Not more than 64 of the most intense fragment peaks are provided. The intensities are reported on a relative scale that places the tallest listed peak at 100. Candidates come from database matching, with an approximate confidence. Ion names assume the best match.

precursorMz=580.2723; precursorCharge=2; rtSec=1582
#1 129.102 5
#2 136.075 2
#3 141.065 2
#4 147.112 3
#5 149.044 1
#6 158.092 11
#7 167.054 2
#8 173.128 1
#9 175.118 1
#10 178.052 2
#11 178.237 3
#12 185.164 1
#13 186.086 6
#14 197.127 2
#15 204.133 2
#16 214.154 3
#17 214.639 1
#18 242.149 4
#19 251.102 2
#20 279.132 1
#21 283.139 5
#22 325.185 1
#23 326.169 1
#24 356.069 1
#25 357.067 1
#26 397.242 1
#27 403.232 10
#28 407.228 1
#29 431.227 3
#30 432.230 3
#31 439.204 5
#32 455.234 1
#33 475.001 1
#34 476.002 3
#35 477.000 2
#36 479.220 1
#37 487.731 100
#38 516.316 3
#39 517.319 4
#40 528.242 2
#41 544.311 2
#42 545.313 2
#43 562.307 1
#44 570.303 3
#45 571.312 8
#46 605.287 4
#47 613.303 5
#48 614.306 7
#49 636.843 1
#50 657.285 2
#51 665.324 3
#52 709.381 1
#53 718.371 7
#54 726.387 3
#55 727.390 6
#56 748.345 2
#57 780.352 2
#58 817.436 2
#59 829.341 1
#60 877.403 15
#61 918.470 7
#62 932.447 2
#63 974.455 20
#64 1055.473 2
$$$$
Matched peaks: 487.731 [y9++], 974.455 [y9], 877.403 [y8], 158.092 [a2], 186.086 [b2], 439.204 [y8++], 283.139 [b3], 129.102 [y1-H2O], 147.112 [y1], 665.324 [y6], 780.352 [y7], 657.285 [int. PPDAFE], 528.242 [int. PPDAF], 479.220 [y9-NH3++]
Rank 1: NAPPDAFEGNK
Reliability: very high
Modified residues: none | Molecular formula: C50H74N14O18 | Theoretical neutral mass: 1158.5306 Da | Bond coverage: 5 of 10 | Order taken from the database: N1-A2, A6-N10

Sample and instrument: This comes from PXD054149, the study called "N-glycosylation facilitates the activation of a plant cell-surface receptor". In terms of species, the sample is from Arabidopsis thaliana. Sample details: material: seedlings, MIK2-HA gel band; genotype: 35S::MIK2-HA overexpression; time: 2 weeks; medium: 1/2 MS plates; extract: anti-HA immunoprecipitation, in-gel trypsin digest. Digested with trypsin. Fragmentation: HCD; instrument: Orbitrap Fusion Lumos.